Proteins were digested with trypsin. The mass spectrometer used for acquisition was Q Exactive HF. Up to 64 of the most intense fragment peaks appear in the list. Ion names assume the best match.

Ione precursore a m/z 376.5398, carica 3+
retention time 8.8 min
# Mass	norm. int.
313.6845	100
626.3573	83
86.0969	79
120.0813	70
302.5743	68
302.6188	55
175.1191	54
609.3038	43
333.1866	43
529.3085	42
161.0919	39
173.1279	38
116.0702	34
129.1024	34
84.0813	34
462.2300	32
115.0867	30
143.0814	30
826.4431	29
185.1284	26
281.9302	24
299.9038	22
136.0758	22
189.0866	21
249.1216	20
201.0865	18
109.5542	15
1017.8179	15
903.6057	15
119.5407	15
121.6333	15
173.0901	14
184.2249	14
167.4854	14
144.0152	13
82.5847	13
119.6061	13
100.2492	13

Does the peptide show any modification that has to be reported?
Nope.

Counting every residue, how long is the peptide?
It contains 10 residues.

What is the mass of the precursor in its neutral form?
1126.598 Da, i.e. (m/z − 1.00728) × 3.

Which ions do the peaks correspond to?
175.1191 y1+, 529.3085 y4+, 626.3573 y5+, 313.6845 y5++, 826.4431 y7+, 189.0866 b2+, 161.0919 a2+, 84.0813 immonium K-NH3, 86.0969 immonium L/I

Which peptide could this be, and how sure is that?
TSIAEPPKER (confident, 99%)

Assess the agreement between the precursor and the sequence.
Theoretical m/z 376.5400; mass error -0.6 ppm.

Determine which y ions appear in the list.
y1, y4, y5 and y7.